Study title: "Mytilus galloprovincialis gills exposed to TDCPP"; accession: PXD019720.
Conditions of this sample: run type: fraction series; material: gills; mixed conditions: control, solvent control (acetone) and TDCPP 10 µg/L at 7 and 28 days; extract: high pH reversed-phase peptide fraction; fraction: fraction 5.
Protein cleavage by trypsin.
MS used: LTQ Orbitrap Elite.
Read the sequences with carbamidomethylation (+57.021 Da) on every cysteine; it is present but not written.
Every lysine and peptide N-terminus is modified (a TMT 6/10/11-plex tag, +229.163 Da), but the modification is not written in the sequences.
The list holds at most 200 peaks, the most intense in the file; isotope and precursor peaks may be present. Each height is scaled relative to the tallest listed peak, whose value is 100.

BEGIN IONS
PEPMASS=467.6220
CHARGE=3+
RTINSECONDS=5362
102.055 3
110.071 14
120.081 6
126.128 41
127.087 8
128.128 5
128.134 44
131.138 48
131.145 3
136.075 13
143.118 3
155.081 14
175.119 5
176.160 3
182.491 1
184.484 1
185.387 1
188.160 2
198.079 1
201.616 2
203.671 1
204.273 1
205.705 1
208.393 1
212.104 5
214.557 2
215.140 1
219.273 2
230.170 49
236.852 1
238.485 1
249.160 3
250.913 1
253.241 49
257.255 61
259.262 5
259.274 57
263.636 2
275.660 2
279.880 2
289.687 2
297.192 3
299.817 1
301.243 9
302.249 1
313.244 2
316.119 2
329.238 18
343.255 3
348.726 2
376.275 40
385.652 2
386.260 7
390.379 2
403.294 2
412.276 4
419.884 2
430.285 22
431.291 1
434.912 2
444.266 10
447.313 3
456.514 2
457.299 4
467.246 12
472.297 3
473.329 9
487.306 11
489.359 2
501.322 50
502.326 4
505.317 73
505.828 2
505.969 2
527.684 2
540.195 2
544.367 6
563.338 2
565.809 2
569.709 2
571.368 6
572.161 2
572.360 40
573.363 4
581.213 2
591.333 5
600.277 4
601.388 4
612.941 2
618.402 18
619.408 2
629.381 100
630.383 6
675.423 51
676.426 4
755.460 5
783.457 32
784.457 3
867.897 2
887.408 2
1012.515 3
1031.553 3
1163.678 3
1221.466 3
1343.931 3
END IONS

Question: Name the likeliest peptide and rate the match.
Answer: VTAAGPGIEK - 0.99

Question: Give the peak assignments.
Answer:
102.055: immonium E
126.128: tag reporter
127.087: int. GP-28
128.128: tag reporter
128.134: tag reporter
131.138: tag reporter
131.145: tag reporter
155.081: int. GP
212.104: int. GPG
230.170: intact tag
301.243: a1
302.249: a1 13C
329.238: b1
376.275: y1
412.276: b2-18
430.285: b2
431.291: b2 13C
473.329: a3
487.306: y2-18
501.322: b3
502.326: b3 13C
505.317: y2
544.367: a4
572.360: b4
573.363: b4 13C
601.388: a5
618.402: y3
619.408: y3 13C
629.381: b5
630.383: b5 13C
675.423: y4
676.426: y4 13C
755.460: a7
783.457: b7
784.457: b7 13C

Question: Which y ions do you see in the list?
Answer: y1, y2, y3 and y4.